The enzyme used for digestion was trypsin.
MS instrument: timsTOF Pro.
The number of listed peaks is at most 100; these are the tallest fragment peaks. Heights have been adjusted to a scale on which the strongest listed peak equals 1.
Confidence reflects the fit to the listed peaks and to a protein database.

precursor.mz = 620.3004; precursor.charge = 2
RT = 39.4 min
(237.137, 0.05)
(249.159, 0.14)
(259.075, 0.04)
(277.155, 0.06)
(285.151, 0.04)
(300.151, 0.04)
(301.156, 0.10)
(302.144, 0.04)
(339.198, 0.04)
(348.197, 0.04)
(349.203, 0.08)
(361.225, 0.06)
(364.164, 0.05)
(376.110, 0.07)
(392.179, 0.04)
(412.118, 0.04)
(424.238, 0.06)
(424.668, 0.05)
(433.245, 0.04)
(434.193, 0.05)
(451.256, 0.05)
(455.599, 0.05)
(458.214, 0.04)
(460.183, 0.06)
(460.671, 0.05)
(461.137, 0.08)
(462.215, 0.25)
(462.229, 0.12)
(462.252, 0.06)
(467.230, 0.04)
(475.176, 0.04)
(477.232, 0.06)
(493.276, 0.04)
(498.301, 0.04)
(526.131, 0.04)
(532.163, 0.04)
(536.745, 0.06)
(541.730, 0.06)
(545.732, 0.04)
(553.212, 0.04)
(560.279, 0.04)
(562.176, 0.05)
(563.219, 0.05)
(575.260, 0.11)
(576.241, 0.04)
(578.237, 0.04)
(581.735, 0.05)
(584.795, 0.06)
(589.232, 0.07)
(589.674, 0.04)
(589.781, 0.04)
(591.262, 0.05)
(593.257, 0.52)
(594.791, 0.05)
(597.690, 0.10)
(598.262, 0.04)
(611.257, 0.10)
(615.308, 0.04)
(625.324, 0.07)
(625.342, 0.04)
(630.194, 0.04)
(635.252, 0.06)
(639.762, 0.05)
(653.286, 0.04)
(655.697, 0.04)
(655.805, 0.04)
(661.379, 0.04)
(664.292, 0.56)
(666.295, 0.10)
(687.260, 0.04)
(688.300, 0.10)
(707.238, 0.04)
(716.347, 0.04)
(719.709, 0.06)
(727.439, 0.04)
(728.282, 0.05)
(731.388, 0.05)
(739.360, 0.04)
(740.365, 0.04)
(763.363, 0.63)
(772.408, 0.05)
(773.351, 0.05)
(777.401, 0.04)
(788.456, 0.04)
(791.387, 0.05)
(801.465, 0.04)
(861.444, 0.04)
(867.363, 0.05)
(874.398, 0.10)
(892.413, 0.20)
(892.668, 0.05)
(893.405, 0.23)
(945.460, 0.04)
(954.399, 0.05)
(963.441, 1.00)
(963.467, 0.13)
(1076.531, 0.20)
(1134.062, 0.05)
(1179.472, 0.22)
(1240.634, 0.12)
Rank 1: YLAEVAMGEEK
Chance of being right: 99%
Molecular formula: C54H86N12O19S
Precursor error: +0.8 ppm
Intensity explained: 43%
Cleavages seen: 7 of 10
Protein: 14-3-3 protein beta/alpha-A (LOC106600193, A0ABM3EAP0)
Location: 134-144
Observed mass: 1238.586 Da
Stretches of unproven order: G8-K11
Peak labels:
- 462.215: y4
- 593.257: y5
- 664.292: y6
- 763.363: y7
- 892.413: y8
- 963.441: y9
- 1076.531: y10
- 277.155: b2
- 348.197: b3
- 477.232: b4
- 576.241: y5-NH3
- 874.398: y8-H2O
- 249.159: a2